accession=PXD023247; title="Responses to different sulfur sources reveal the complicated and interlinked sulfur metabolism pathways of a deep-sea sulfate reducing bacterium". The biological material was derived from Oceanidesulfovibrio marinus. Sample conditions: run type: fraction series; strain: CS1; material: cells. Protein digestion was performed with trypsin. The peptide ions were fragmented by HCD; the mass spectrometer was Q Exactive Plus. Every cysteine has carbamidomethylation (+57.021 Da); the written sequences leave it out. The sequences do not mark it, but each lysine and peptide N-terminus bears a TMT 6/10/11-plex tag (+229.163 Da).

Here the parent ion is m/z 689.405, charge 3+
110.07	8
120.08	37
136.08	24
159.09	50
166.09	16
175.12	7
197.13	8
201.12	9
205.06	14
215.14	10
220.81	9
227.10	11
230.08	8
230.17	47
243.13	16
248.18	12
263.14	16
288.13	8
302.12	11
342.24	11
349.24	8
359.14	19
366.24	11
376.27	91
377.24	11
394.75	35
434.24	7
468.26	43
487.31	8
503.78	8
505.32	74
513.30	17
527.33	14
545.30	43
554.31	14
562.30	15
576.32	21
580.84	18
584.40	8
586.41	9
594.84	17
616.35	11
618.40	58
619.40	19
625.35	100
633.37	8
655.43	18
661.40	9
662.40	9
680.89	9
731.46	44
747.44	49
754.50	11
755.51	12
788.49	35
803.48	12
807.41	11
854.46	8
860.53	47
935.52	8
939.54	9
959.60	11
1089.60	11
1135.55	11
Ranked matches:
- GAFLLGM(+15.99)ATVIELEK | confident, 99%
Modifications: oxidation on M7
Elemental formula: C89[13C]8H162N18[15N]2O26S
Monoisotopic mass: 2065.1899 Da
Share of listed intensity explained: 39%
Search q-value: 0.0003
Protein match: Uncharacterized protein (DQK91_06495, A0A6P1ZLJ5)
Location: 47-61
Neutral mass: 2065.193 Da
Order not fixed by the main ion series: G1-L5, A8-T9
Matched peaks:
| m/z | ion |
|---|---|
| 376.27 | y1 |
| 505.32 | y2 |
| 618.40 | y3 |
| 747.44 | y4 |
| 860.53 | y5 |
| 959.60 | y6 |
| 731.46 | b5 |
| 788.49 | b6 |
| 935.52 | b7 |
| 487.31 | y2-H2O |
| 1089.60 | b9-H2O |
| 120.08 | imm. F |
| 230.17 | whole tag |